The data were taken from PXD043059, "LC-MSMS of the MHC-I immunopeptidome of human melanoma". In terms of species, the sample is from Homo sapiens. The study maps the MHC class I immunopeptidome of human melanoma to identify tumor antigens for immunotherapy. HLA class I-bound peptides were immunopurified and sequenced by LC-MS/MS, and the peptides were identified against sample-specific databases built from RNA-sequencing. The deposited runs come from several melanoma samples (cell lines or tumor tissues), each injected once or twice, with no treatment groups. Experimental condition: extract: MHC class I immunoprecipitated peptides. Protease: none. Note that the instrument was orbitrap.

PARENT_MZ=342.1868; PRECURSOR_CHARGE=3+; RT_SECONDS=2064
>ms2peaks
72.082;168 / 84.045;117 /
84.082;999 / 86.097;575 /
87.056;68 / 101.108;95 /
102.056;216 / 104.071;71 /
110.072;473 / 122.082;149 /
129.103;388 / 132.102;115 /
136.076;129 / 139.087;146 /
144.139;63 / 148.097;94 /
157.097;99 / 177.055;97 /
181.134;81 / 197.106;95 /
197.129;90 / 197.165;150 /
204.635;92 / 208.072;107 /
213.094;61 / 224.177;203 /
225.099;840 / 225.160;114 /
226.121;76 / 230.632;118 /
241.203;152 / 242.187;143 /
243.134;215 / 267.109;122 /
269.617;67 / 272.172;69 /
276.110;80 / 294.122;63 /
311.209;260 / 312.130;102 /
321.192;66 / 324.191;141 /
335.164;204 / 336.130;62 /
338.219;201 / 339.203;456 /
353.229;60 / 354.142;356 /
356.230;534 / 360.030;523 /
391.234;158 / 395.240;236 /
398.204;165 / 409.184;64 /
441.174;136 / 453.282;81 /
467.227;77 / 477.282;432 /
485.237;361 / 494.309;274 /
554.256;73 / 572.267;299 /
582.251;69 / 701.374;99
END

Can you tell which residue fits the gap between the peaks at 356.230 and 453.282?
The step is 97.052; proline (P) has residue mass 97.053 and matches it.

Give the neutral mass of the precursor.
Computed: 1023.539 Da. Method: (m/z − 1.00728) × 3.

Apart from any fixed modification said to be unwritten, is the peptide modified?
The answer is no.

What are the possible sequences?
KLNPSSHEL, confident, 99%

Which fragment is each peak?
84.045: imm E-H2O, 84.082: imm K-NH3, 86.097: imm L/I, 87.056: imm N, 101.108: a1, 102.056: imm E, 110.072: imm H, 132.102: y1, 224.177: b2-H2O, 225.160: b2-NH3, 242.187: b2, 243.134: y2-H2O, 294.122: SSH-H2O internal, 312.130: SSH internal, 335.164: y6^2+, 336.130: SHE-H2O internal, 338.219: b3-H2O, 339.203: b3-NH3, 354.142: SHE internal, 356.230: b3, 398.204: y3, 409.184: PSSH internal, 441.174: SSHE internal, 453.282: b4, 467.227: y4-H2O, 485.237: y4, 554.256: y5-H2O, 572.267: y5

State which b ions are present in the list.
b2, b3 and b4.